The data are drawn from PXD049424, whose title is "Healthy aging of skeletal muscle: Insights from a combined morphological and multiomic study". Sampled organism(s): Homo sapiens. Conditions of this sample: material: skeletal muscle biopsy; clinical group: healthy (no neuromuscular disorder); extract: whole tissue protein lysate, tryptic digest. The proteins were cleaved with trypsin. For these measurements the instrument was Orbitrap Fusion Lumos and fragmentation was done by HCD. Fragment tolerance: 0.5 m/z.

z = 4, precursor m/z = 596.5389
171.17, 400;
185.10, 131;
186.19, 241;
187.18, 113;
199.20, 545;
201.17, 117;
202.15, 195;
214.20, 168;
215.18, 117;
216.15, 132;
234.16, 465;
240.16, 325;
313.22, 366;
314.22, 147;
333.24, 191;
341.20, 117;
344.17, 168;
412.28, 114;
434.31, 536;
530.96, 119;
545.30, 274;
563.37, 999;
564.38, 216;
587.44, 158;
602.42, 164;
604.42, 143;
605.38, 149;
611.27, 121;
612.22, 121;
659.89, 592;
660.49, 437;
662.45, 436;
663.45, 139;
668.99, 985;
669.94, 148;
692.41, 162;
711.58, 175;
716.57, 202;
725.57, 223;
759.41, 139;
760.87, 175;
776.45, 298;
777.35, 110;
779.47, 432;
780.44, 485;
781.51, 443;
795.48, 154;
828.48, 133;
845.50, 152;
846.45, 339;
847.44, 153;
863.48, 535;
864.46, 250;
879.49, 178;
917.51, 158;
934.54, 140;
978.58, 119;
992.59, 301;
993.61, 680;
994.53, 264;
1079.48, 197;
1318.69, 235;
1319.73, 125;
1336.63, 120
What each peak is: [(563.37, "y5"), (668.99, "b11 2+"), (993.61, "b8"), (659.89, "b11-H2O 2+"), (434.31, "y4"), (863.48, "y8"), (234.16, "y2"), (662.45, "y6"), (846.45, "b7-H2O or y8-NH3"), (240.16, "b2-H2O"), (776.45, "y7"), (545.30, "y5-H2O"), (994.53, "b8 isotope"), (725.57, "b12 2+"), (564.38, "y5 isotope"), (716.57, "b12-H2O 2+"), (333.24, "y3"), (760.87, "b13 2+ or y14 2+"), (602.42, "b10-H2O 2+"), (917.51, "y9-NH3"), (795.48, "b14-H2O 2+"), (845.50, "y8-H2O"), (605.38, "b5"), (934.54, "y9"), (663.45, "y6 isotope"), (759.41, "y7-NH3"), (216.15, "y2-H2O"), (611.27, "b10 2+"), (1336.63, "b11"), (777.35, "y7 isotope")]
Sequence: EKSEMKMEIDDLASNVETVSK [99%]
Modified residues: none
Molecular formula: C98H167N25O39S2
Calculated mass: 2382.1294 Da
Precursor mass error: -1.2 ppm
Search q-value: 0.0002
Organism: Homo sapiens
Order not shown by the fragments: E1-M5, K6-E8, I9-D10, S20-K21